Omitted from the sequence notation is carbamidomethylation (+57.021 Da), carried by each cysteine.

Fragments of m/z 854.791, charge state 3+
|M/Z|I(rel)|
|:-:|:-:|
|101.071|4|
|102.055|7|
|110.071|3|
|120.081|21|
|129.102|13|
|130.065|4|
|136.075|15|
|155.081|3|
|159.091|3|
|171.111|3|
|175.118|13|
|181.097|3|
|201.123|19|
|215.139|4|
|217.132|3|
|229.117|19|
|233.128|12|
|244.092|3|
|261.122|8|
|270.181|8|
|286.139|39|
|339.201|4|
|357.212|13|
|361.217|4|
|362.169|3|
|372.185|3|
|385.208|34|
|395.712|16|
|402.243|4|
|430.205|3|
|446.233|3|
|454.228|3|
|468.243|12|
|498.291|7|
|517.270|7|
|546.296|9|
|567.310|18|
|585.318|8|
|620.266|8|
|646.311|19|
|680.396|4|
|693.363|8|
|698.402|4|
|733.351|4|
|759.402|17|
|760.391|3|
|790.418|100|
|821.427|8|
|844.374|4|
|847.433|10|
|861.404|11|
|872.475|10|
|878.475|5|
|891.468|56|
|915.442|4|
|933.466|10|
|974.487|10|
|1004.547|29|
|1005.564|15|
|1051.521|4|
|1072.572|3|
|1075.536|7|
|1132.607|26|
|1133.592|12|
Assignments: 175.12 = y1 | 361.22 = y3 | 546.30 = y5 | 693.36 = y6 | 790.42 = y7 | 395.71 = y7++ | 891.47 = y8 | 446.23 = y8++ | 1004.55 = y9 | 1132.61 = y10 | 229.12 = b2 | 286.14 = b3 | 385.21 = b4 | 498.29 = b5 | 585.32 = b6 | 698.40 = b7 | 567.31 = b6-H2O | 680.40 = b7-H2O | 201.12 = a2 | 357.21 = a4 | 171.11 = internal-IG | 215.14 = internal-IT | 233.13 = internal-PY-CO | 261.12 = internal-PY | 270.18 = internal-IGV | 362.17 = internal-PYT | 430.21 = internal-PFGQ | 620.27 = internal-PYTSNG | 101.07 = imm(Q) | 120.08 = imm(F) | 136.08 = imm(Y)
Assignment: DIGVISLPYTSNGLQITPFGQSVR
Match probability: 99%
Formula: C115H184N30O36; Theoretical neutral mass: 2561.3490 Da; Cleavages seen: 14 of 23; Residues the ladder does not order: D1-I2, P8-L14, G20-Q21, S22-V23
Further peaks fit a co-eluting peptide: QKDVDKEFYLFPTVFDENESLLLEDNIR, 4+, precursor 854.93. Ions: 372.19 = b3 | 402.24 = y3 | 517.27 = y4 | 646.31 = y5 | 872.48 = y7

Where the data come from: The sample was sourced from Homo sapiens. Conditions of this sample: material: ejaculated spermatozoa. The digesting enzyme was trypsin. Method used for fragmentation: HCD.